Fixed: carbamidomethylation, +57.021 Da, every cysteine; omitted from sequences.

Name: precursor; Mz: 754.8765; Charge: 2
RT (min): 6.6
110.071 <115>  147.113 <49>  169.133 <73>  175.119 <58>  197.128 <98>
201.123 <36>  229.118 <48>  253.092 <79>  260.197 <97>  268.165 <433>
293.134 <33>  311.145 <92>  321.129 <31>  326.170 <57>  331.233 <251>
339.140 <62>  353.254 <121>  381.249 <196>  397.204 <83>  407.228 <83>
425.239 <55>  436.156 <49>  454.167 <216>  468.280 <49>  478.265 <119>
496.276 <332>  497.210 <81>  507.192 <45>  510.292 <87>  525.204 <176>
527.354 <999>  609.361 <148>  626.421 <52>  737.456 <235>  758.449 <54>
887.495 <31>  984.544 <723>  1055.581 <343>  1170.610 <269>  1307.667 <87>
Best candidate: GGSHDAPENTLAAIR
Probability correct: 0.99
Backbone bonds with an ion: 7 of 14 | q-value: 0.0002 | Neutral mass: 1507.738 Da
Identified fragments:
immonium H: 110.071
y1: 175.119
a4: 311.145
b4-H2O: 321.129
b4: 339.140
b5-H2O: 436.156
b5: 454.167
a6: 497.210
b6-H2O: 507.192
b6: 525.204
y7: 758.449
y8: 887.495
y9: 984.544
y10: 1055.581
y11: 1170.610
y12: 1307.667

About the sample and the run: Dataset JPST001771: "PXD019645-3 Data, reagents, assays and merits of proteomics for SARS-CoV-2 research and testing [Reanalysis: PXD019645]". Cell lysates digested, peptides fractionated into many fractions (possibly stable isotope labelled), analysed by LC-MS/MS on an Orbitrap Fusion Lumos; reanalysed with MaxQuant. The sample: material: cells. The peptides result from digestion with trypsin. Data acquired on Orbitrap Fusion Lumos.